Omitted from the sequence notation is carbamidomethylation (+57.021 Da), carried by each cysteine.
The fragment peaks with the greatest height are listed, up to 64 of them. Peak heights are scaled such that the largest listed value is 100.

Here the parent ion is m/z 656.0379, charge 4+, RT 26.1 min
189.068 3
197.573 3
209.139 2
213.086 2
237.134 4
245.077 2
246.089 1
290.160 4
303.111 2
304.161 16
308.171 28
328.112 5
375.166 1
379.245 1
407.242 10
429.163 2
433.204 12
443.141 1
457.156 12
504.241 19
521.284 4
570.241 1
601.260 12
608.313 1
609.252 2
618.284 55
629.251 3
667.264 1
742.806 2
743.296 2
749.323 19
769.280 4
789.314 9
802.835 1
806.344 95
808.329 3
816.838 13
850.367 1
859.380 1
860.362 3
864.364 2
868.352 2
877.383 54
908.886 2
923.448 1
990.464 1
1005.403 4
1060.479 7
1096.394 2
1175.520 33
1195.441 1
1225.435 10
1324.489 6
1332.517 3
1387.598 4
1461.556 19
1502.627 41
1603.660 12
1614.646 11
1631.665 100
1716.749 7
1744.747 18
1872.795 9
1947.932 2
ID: AVHVNSNGSGHDPDDELAGMNAEER, probability 99%
Modified residues: none
Calculated monoisotopic mass: 2620.1208 Da
Share of listed intensity explained: 86%
Cleavages seen: 15 of 24
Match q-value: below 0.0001
Protein: Glc8 protein (SMACR_07952, A0A8S8ZSQ0)
Residues: 233-257
Organism: Sordaria macrospora
Measured neutral mass: 2620.122 Da
Annotation:
| m/z | ion |
|---|---|
| 304.16 | y2 +ER |
| 433.20 | y3 +E |
| 504.24 | y4 +A |
| 618.28 | y5 +N |
| 749.32 | y6 +M |
| 375.17 | y6 2+ |
| 806.34 | y7 +G |
| 877.38 | y8 +A |
| 990.46 | y9 +L |
| 308.17 | b3 +AVH |
| 407.24 | b4 +V |
| 521.28 | b5 +N |
| 608.31 | b6 +S |
| 1175.52 | b12 |
| 1387.60 | b14 +PD |
| 1502.63 | b15 +D |
| 1631.67 | b16 +E |
| 1744.75 | b17 +L |
| 1872.80 | b19 +AG |
| 601.26 | y5-NH3 |
| 789.31 | y7-NH3 |
| 859.38 | y8-H2O |
| 860.36 | y8-NH3 |
| 609.25 | y11-NH3 2+ |
| 290.16 | b3-H2O |
| 742.81 | b15-H2O 2+ |
| 743.30 | b15-NH3 2+ |
| 1614.65 | b16-NH3 |
| 864.36 | b17-NH3 2+ |
| 379.25 | a4 |
| 1716.75 | a17 |
| 189.07 | internal-GM |
| 209.14 | internal-VH-CO |
| 213.09 | internal-DP |
| 237.13 | internal-VH |
| 245.08 | internal-DE |
| 246.09 | internal-MN |
| 303.11 | internal-GMN |
| 328.11 | internal-DPD |
| 443.14 | internal-DPDD |
| 457.16 | internal-PDDE |
| 570.24 | internal-PDDEL |

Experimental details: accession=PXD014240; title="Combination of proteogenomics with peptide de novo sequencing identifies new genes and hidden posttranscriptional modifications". Source species: Sordaria macrospora. Recorded for this sample: strain: R19027 (wild type); genotype: wild type; genome: PRJNA391581; material: mycelium; time: 7 days; medium: BMM liquid medium; method: trypsin digestion, pH 8. Protease used: trypsin.